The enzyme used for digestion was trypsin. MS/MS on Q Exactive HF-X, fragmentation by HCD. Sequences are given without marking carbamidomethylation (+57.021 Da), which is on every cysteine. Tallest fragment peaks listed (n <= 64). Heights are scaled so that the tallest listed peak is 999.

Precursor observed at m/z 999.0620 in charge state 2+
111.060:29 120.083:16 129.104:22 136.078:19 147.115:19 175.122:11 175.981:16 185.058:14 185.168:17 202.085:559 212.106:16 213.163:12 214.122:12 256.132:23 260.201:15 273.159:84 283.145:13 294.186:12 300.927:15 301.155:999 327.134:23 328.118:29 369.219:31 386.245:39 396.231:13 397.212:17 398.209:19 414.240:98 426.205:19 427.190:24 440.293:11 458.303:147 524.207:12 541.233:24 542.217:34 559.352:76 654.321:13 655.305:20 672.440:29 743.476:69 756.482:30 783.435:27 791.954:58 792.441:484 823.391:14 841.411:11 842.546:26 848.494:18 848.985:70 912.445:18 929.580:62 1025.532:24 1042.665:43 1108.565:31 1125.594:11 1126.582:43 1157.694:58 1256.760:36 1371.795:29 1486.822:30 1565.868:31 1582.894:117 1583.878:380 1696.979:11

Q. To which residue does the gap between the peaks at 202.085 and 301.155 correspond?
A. Observed 99.070, residue mass 99.068, matched to valine (V).

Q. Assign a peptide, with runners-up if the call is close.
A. {"SNVLPN[+0.9840]DVDLSVALTPTLK": "99%"}

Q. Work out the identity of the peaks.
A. 129.104 -> y(1)-H2O | 147.115 -> y(1) | 185.058 -> b(2)-NH3 | 185.168 -> internal-VL-CO | 202.085 -> b(2) | 213.163 -> internal-VL | 214.122 -> internal-NV | 260.201 -> y(2) | 273.159 -> a(3) | 283.145 -> b(3)-H2O | 301.155 -> b(3) | 328.118 -> internal-PN[+0.9840]D | 386.245 -> a(4) | 396.231 -> b(4)-H2O | 397.212 -> b(4)-NH3 | 414.240 -> b(4) | 427.190 -> internal-PN[+0.9840]DV | 440.293 -> y(4)-H2O | 458.303 -> y(4) | 542.217 -> internal-PN[+0.9840]DVD | 559.352 -> y(5) | 655.305 -> internal-PN[+0.9840]DVDL | 672.440 -> y(6) | 743.476 -> y(7) | 783.435 -> y(15)-H2O++ | 792.441 -> y(15)++ | 823.391 -> b(8)-NH3 | 842.546 -> y(8) | 848.985 -> y(16)++ | 929.580 -> y(9) | 1042.665 -> y(10) | 1157.694 -> y(11) | 1256.760 -> y(12) | 1371.795 -> y(13) | 1486.822 -> y(14) | 1565.868 -> y(15)-H2O | 1583.878 -> y(15)

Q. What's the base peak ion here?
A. m/z 301.155 is assigned as b(3), that is, the first 3 residues (SNV), charge 1+.